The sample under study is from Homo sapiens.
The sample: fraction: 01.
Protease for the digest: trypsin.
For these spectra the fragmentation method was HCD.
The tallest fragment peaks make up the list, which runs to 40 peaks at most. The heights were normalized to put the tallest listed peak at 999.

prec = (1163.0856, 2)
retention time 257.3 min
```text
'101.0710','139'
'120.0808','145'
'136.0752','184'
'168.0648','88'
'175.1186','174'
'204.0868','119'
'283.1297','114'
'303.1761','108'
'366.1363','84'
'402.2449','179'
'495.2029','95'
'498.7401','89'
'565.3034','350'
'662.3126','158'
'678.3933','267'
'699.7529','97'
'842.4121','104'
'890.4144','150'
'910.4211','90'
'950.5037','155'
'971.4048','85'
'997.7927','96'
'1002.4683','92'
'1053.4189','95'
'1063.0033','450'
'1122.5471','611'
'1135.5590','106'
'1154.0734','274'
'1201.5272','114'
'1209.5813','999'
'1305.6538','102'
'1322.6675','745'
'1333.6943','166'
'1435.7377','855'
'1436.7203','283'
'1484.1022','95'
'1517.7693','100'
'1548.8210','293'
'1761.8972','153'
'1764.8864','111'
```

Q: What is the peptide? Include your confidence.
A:
1. GLQDFDTLLLSGDGNTLYVGAR - secure, 99%

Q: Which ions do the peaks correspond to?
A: 175.12 y1; 303.18 y3; 402.24 y4; 565.30 y5; 678.39 y6; 950.50 y9; 1122.55 y11; 1209.58 y12; 1322.67 y13; 1435.74 y14; 1548.82 y15; 1764.89 y17; 890.41 b8; 1305.65 y13-NH3; 1154.07 precursor-H2O++; 101.07 imm(Q); 120.08 imm(F); 136.08 imm(Y)

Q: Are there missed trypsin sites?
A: Zero.